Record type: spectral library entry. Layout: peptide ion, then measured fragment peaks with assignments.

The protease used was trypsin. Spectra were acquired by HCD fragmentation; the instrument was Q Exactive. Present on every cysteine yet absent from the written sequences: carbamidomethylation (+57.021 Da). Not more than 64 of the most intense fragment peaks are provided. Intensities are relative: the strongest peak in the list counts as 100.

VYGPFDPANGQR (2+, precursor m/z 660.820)
110.071(6), 115.086(2), 120.081(6) (imm F), 127.087(10) (internal-GP-CO), 129.102(6), 130.087(2)
132.102(11), 136.075(30) (imm Y), 147.113(17), 155.081(16) (internal-GP), 158.092(2) (y1-NH3), 159.077(6)
175.119(8) (y1), 187.071(23), 187.107(2), 197.127(2), 201.123(4), 215.139(4)
217.132(8), 227.065(2), 229.118(10), 235.143(25) (a2), 241.118(4), 244.164(5)
245.076(5), 245.128(5) (b2-H2O), 247.128(6), 258.144(5), 261.155(2), 263.138(6) (b2)
272.161(3), 274.156(2), 284.138(2), 286.139(21), 294.180(7), 295.183(8)
302.149(5) (b3-H2O), 312.156(2), 320.159(4) (b3), 321.669(3) (y6²⁺), 340.150(2), 344.142(7)
358.160(3), 360.154(12) (internal-PFD), 360.199(4) (y3), 376.171(3), 415.180(4), 417.176(14) (internal-GPFD)
447.171(5), 448.176(7), 474.241(3) (y4), 501.243(14) (y9²⁺), 521.240(2) (y10-NH3²⁺), 529.753(5) (y10²⁺)
545.271(3), 625.302(5) (y6-NH3), 642.331(100) (y6), 705.311(2), 757.357(20) (y7), 904.428(9) (y8)
935.505(2), 948.462(4), 1001.478(7) (y9), 1058.499(21) (y10)
Probability correct: 0.99

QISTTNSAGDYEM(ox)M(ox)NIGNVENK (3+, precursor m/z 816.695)
129.065(12) (internal-AG), 129.102(32) (y1-H2O), 130.086(9) (y1-NH3), 136.076(46) (imm Y), 147.113(19) (y1), 169.133(6)
172.072(6) (internal-GN), 196.144(6), 197.128(24), 203.102(7) (internal-TT), 209.092(6), 214.154(49) (a2)
216.097(6) (internal-TN), 224.139(8) (b2-H2O), 225.124(6) (b2-NH3), 226.118(16), 231.097(7), 242.150(20) (b2)
243.146(7) (y2-H2O), 244.093(5) (internal-EN), 244.128(11) (y2-NH3), 251.102(5), 261.155(56) (y2), 262.085(10) (internal-M(ox)N)
271.139(11) (internal-GNV), 277.085(6) (internal-EM(ox)), 293.112(7) (internal-YE), 295.078(8) (internal-M(ox)M(ox)), 311.171(5) (b3-H2O), 312.155(6) (b3-NH3)
329.181(8) (b3), 337.151(6), 355.160(6), 372.187(39) (y3-H2O), 377.180(8), 390.197(33) (y3)
395.194(10), 400.180(7) (internal-GNVE), 409.120(7) (internal-M(ox)M(ox)N), 412.219(5) (b4-H2O), 478.228(11), 489.265(20) (y4)
496.241(15), 513.267(5) (b5-H2O), 603.314(12) (y5), 627.312(9) (b6-H2O), 643.302(8) (y6-NH3), 645.320(5) (b6)
660.330(100) (y6), 714.340(6) (b7-H2O), 715.329(10) (b7-NH3), 773.410(25) (y7), 887.464(18) (y8), 888.453(7)
922.372(5), 957.432(16) (b10-H2O), 958.423(5) (b10-NH3), 970.490(8) (y9-CH4SO), 975.439(9) (b10), 1034.480(11) (y9)
1117.519(8), 1181.519(6) (y10), 1249.514(5) (b12-H2O), 1250.516(5) (b12-NH3)
Probability correct: 0.99

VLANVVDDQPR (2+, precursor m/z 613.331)
110.071(7), 120.081(5), 129.066(4), 129.102(12), 130.086(6), 136.075(27)
147.076(4), 147.113(9), 158.092(5) (y1-NH3), 169.097(6), 175.119(18) (y1), 181.097(5)
185.128(6) (internal-LA), 185.165(100) (a2), 186.087(30) (internal-AN), 186.123(12) (internal-NV-CO), 213.159(70) (b2), 214.119(5) (internal-NV)
216.098(5) (internal-DQ-CO), 221.091(5), 223.107(7), 234.144(4), 235.108(4), 240.134(6)
244.092(11) (internal-DQ), 251.102(4), 255.145(14) (y2-NH3), 258.145(4), 272.171(18) (y2), 284.196(10) (b3)
285.156(16) (internal-ANV), 292.128(5), 299.171(12) (internal-LAN), 313.187(5) (internal-NVV), 339.204(9), 353.217(14)
355.069(6), 356.068(8), 357.066(12), 358.066(13), 370.244(8) (a4), 381.212(4) (b4-NH3)
382.220(4) (y3-H2O), 383.200(7) (y3-NH3), 384.221(4) (internal-ANVV), 398.240(15) (b4), 400.229(50) (y3), 452.287(8)
497.307(6) (b5), 515.257(41) (y4), 630.282(48) (y5), 644.370(15), 665.324(5), 715.409(14)
729.351(99) (y6), 802.441(22), 828.418(32) (y7), 869.482(7), 925.437(7) (y8-NH3), 942.462(39) (y8)
965.495(5), 996.468(10) (y9-NH3), 1013.498(71) (y9), 1126.574(7) (y10)
Probability correct: 0.99